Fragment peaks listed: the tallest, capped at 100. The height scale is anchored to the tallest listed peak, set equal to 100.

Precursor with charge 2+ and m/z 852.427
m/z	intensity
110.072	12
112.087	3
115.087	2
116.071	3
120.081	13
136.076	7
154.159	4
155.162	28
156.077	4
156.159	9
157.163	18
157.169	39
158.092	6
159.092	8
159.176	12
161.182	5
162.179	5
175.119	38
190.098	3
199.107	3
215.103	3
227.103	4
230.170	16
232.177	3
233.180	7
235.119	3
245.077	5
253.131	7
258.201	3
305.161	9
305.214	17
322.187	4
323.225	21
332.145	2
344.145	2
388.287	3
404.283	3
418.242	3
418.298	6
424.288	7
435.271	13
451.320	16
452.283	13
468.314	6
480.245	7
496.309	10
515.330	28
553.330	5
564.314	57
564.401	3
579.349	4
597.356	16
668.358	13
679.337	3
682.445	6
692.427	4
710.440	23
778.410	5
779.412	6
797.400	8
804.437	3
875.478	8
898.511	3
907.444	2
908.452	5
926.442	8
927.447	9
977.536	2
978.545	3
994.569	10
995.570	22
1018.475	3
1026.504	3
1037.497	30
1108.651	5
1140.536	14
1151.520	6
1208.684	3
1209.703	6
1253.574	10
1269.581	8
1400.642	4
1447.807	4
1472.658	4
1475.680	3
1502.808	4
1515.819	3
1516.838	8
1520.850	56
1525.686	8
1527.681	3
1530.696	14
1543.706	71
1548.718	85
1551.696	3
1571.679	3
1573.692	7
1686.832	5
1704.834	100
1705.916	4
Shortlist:
1. (+304.21)-FTDEEVDELFR	99%
Calculated monoisotopic mass: 1702.8375 Da
Intensity explained: 23%
Bonds covered: 10 of 10
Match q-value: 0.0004
Source protein: Myosin regulatory light chain 2, smooth muscle minor isoform (LOC103060959, A0A9F2QWT4)
Precursor neutral mass: 1702.839 Da
Residues whose order the peaks leave open: none
Identified fragments:
ion	m/z
Imm-R-NH3	112.087
Imm-F	120.081
y1-NH3	158.092
y1	175.119
y2-NH3	305.161
whole tag	305.214
y2	322.187
EVD internal	344.145
y3-NH3	418.242
a1	424.288
y3	435.271
b1	452.283
b2	553.330
y4	564.314
b3	668.358
y5	679.337
y6	778.410
b4	797.400
y7	907.444
b5	926.442
y8-H2O	1018.475
b7	1140.536
y9	1151.520
b8	1269.581

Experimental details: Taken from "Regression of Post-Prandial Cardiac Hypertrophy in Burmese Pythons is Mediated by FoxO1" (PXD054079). Sampled organism(s): Python bivittatus. Sample details: material: heart ventricle tissue; mixed: pooled feeding timepoints (TMT multiplex). Protease used: trypsin. What were the spectra measured on? Q Exactive HF-X. Processing: isotope clusters collapsed and converted to charge 1; other peaks left as measured.